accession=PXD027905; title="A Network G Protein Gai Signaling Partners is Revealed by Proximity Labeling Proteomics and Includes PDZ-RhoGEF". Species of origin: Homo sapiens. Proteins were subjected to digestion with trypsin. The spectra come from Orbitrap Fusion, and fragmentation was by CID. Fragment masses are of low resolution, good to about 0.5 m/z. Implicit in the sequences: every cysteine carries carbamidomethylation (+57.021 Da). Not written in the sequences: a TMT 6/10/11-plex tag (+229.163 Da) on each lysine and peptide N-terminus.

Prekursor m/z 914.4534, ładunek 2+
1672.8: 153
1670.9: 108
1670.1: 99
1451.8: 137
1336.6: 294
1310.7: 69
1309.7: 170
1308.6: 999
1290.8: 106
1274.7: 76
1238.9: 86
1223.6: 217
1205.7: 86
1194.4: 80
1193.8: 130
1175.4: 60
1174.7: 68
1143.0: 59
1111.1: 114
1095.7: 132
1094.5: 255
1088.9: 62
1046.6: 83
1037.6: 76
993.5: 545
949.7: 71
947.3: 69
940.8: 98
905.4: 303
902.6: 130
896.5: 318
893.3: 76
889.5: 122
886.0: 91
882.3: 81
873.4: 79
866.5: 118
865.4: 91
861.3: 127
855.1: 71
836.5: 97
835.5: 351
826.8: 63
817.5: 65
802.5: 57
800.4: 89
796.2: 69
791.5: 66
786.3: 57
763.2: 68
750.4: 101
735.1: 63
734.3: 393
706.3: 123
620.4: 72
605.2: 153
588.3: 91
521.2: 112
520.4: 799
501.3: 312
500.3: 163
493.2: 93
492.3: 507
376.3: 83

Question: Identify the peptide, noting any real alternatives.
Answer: FDIEGSDEADGSK
Estimated probability: 0.99

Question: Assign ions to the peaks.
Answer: 376.3 is y1, 492.3 is b2, 493.2 is b2 13C, 520.4 is y3, 521.2 is y3 13C, 588.3 is b3-NH3, 605.2 is b3, 706.3 is y5, 734.3 is b4, 791.5 is b5, 817.5 is y6-H2O, 835.5 is y6, 836.5 is y6 13C, 905.4 is precursor-H2O(2+), 993.5 is b7, 1037.6 is y8, 1094.5 is y9, 1175.4 is b9-H2O, 1223.6 is y10, 1308.6 is b10, 1309.7 is b10 13C, 1336.6 is y11, 1451.8 is y12

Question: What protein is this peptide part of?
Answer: Retinoblastoma-associated protein (RB1, P06400), residues 877 to 889.

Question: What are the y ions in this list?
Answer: y1, y3, y5, y6, y8, y9, y10, y11 and y12.

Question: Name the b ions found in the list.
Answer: b2, b3, b4, b5, b7 and b10.

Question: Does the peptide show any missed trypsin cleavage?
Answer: Zero.